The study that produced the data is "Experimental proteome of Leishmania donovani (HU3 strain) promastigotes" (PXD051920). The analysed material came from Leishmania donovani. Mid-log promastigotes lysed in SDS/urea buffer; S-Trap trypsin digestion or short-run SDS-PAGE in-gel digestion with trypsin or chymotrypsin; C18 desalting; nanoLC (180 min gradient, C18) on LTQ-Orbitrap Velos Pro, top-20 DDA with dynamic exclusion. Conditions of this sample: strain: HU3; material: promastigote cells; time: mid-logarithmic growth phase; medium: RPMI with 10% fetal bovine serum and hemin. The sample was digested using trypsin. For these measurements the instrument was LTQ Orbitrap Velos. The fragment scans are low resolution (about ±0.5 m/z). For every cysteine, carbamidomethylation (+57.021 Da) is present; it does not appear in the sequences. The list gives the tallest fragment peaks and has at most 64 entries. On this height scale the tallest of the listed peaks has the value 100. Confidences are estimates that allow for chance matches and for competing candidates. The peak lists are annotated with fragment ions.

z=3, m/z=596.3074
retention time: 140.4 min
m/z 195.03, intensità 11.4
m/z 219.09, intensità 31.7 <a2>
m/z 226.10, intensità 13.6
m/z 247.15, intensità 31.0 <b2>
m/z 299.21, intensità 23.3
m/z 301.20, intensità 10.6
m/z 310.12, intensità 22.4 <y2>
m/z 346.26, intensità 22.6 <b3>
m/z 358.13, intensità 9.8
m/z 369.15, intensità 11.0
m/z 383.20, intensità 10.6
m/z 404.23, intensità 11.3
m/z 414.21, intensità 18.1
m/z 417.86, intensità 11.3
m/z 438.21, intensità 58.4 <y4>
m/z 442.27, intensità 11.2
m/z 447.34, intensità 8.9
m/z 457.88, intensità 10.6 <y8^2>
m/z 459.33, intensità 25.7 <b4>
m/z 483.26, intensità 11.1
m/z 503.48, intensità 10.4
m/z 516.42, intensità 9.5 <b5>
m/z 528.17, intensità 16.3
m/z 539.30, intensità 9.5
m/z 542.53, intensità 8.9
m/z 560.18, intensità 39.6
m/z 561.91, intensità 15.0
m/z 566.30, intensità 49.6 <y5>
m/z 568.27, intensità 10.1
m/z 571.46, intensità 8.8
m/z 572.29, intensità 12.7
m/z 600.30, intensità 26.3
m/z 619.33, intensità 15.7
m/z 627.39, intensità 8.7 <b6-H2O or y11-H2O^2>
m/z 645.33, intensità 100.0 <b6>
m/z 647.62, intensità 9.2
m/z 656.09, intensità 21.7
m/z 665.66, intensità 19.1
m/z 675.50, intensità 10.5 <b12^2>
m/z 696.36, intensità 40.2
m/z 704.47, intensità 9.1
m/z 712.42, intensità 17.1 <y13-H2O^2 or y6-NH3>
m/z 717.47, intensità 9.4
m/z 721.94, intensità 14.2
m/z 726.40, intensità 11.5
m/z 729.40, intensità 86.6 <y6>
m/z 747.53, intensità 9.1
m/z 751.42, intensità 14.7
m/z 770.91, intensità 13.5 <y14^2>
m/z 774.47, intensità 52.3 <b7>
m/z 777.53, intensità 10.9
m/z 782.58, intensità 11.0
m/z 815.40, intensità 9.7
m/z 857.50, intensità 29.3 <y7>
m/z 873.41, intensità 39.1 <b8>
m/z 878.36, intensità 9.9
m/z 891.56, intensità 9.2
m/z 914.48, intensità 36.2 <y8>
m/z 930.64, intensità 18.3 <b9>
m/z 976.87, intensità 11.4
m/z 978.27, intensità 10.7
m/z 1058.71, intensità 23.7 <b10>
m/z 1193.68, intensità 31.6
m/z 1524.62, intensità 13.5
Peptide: VFVIGEEVGQYQGAYK 0.99
Theoretical neutral mass: 1785.8938 Da; Intensity explained: 53%; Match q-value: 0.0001; Measured neutral mass: 1785.900 Da